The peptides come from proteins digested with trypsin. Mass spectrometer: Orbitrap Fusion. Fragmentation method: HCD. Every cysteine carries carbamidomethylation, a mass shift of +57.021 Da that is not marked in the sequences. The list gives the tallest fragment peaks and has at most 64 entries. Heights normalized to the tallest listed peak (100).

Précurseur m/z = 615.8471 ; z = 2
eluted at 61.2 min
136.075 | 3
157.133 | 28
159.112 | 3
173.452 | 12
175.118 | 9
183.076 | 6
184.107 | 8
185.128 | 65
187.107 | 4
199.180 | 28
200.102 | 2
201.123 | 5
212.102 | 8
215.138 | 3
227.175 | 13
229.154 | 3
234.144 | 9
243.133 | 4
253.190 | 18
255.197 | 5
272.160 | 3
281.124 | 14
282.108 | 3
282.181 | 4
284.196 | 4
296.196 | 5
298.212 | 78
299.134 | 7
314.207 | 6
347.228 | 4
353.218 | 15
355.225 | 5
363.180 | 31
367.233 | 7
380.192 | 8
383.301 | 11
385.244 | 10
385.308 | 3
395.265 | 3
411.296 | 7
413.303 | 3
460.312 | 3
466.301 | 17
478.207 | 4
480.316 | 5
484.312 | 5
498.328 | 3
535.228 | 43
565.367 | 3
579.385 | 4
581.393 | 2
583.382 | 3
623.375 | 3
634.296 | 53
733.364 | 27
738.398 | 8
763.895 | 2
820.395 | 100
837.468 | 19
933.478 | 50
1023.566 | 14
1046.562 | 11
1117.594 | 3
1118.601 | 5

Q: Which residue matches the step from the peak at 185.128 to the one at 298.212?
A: The residue matching the gap of 113.084 is leucine or isoleucine (L/I), residue mass 113.084.

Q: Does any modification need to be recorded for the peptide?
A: No modifications to list.

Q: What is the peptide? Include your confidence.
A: LAIISVVGDGMR (confident, 99%)

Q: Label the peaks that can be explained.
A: y(1)+ = 175.118, y(3)+ = 363.180, y(4)+ = 478.207, y(5)+ = 535.228, y(6)+ = 634.296, y(7)+ = 733.364, y(8)+ = 820.395, y(9)+ = 933.478, y(10)+ = 1046.562, y(11)+ = 1117.594, b(2)+ = 185.128, b(3)+ = 298.212, b(4)+ = 411.296, b(5)+ = 498.328, b(5)-H2O+ = 480.316, b(6)-H2O+ = 579.385, a(2)+ = 157.133, a(4)+ = 383.301, internal SV-CO = 159.112, internal SV = 187.107, internal II-CO = 199.180, internal IS = 201.123, internal II = 227.175, internal IIS-H2O = 296.196, internal IIS = 314.207, internal AIIS = 385.244

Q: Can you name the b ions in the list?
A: b2, b3, b4 and b5.

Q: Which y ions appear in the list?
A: y1, y3, y4, y5, y6, y7, y8, y9, y10 and y11.

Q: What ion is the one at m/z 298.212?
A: m/z 298.212 is due to b(3)+, that is, the first 3 residues (LAI), charge 1+.